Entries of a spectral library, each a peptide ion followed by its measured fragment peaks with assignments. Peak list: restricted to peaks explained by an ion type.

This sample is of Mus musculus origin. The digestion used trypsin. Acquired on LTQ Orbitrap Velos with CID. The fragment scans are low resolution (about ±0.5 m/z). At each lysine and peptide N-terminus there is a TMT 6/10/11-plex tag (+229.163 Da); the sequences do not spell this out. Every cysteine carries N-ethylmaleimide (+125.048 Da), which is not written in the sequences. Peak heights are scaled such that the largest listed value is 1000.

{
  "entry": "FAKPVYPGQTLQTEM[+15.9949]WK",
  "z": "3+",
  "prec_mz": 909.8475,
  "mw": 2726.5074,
  "peaks": {"376.23": [316, "y(1)"],"501.37": [638, "b(5)²⁺"],"562.41": [372, "y(2)"],"583.02": [844, "b(6)²⁺"],"709.56": [575, "y(3)"],"723.98": [372, "b(9)²⁺"],"774.54": [1000, "b(10)²⁺"],"782.45": [441, "y(11)²⁺"],"821.25": [338, "y(4)-NH3"],"822.25": [652, "b(11)-H2O²⁺ or b(11)-NH3²⁺"],"831.11": [888, "b(11)²⁺"],"838.30": [464, "y(4)"],"864.10": [318, "y(12)²⁺"],"895.37": [896, "b(12)²⁺"],"945.72": [444, "b(13)²⁺"],"1001.54": [509, "b(5)"],"1009.90": [320, "b(14)²⁺"],"1067.61": [473, "y(6)"],"1083.71": [421, "b(15)²⁺"],"1140.73": [388, "y(15)²⁺"],"1164.59": [911, "b(6)"],"1563.74": [341, "y(11)"]}
}
Reliability: 99%